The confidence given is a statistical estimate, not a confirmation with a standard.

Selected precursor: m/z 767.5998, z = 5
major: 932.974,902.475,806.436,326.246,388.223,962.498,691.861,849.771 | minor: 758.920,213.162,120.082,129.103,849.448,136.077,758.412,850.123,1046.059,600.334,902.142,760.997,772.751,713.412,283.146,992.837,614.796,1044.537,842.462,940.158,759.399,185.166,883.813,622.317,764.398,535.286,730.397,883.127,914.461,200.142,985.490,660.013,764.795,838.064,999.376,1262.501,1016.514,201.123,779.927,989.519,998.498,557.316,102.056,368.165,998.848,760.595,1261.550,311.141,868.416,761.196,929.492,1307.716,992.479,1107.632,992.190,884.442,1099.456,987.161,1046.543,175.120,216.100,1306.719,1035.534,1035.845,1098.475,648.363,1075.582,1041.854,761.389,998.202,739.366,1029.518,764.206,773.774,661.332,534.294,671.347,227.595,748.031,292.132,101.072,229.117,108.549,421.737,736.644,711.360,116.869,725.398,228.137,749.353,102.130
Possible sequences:
  MRQLAIESSNGTETGSDRTQIVTELQQLRSEISR | highly likely, 90%
Elemental formula: C156H269N51O59S
Monoisotopic mass: 3832.9337 Da
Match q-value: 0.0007
Protein match: Flagellin (DEACI_2053, A0A8S0Y4S5)
Residues: 92-125
Protein's organism: Acididesulfobacillus acetoxydans
Marked peaks: 101.072 -> imm Q, 102.056 -> imm E, 175.120 -> y1, 421.737 -> b7^2+, 600.334 -> b5, 671.347 -> y11-17^2+, 713.412 -> b6, 730.397 -> y12^2+, 764.206 -> precursor-17^5+, 772.751 -> y20^3+, 779.927 -> y13^2+, 806.436 -> y21^3+, 842.462 -> b7, 849.448 -> y22^3+, 883.127 -> y23^3+, 902.142 -> y24^3+, 902.475 -> y24^3+ isotope, 929.492 -> b8, 940.158 -> y25^3+, 998.498 -> b9-18, 1016.514 -> b9
Apparently also in the isolation window: SQEEAKQIAQDLGQELFPSGK (3+), giving 216.100 -> b2, 388.223 -> y4, 535.286 -> y5, 914.461 -> b8, 962.498 -> y9, 1075.582 -> y10

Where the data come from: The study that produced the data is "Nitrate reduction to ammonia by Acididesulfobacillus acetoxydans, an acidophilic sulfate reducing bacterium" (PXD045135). Taxonomy: Acididesulfobacillus acetoxydans. Conditions of this sample: strain: DSM 29876; material: cells; medium: anoxic basal medium with glycerol and yeast extract; time: mid-exponential phase; treatment: nitrate as electron acceptor (20 mM nitrate). Cleavage enzyme: trypsin. MS2 spectra: HCD, acquired on Orbitrap Exploris 480.